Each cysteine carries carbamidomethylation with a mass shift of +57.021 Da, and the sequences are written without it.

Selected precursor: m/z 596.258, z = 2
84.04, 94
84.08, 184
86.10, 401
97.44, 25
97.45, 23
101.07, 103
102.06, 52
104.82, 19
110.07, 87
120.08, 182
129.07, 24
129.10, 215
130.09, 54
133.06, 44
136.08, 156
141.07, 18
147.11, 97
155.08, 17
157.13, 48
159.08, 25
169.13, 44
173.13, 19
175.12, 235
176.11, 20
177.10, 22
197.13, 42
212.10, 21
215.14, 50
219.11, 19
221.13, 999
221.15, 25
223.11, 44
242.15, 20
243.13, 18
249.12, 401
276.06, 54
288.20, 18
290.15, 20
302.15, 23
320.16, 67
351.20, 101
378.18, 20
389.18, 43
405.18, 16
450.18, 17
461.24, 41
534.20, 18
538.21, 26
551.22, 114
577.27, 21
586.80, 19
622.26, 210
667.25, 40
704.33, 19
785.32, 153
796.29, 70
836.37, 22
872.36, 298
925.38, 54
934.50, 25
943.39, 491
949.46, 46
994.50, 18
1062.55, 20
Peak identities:
  175.12 y1+
  290.15 y2+
  450.18 y3+
  551.22 y4+
  622.26 y5+
  785.32 y6+
  872.36 y7+
  943.39 y8+
  249.12 b2+
  320.16 b3+
  534.20 y4-NH3+
  925.38 y8-H2O+
  302.15 b3-H2O+
  389.18 b4-H2O+
  221.13 a2+
  141.07 AS-H2O internal
  159.08 AS internal
  219.11 FA internal
  276.06 CD internal
  120.08 Imm-F
  136.08 Imm-Y
Peptide: TFASYATCDR
Match probability: 99%
Alternative assignments: none
PTMs: only the fixed ones; Cleavages seen: 8 of 9; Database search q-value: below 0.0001; Source protein: NAD(+) hydrolase SARM1 (Sarm1, Q6PDS3); Precursor neutral mass: 1190.501 Da

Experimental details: This one is from Mus musculus. Experimental condition: material: whole brain lysate immunoprecipitate; treatment: anti-Gαo IP, GTPγS; dose: 100 µM nucleotide; extract: gel plug in-gel tryptic digest. Digestion enzyme: trypsin. Which instrument and fragmentation? Q Exactive Plus and HCD.